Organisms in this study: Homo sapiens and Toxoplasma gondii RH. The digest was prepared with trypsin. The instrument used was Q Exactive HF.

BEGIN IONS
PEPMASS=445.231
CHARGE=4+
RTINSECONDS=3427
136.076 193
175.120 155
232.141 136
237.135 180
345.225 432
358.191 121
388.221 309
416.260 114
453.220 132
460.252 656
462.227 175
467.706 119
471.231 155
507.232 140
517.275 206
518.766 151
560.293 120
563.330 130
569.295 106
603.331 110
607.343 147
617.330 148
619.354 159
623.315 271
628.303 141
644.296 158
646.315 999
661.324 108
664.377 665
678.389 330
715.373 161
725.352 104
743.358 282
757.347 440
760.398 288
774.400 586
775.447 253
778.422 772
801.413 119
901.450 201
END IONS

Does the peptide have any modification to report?
The answer is no.

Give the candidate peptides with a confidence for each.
{"VHTGNPHPTLTYDIGR": "firm"}

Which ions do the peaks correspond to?
  136.076 Imm-Y
  175.120 y1
  232.141 y2
  237.135 b2
  345.225 y3
  460.252 y4
  462.227 b9-H2O++
  471.231 b9++
  518.766 b10-H2O++
  569.295 b11-H2O++
  623.315 y5
  725.352 b7-H2O
  743.358 b7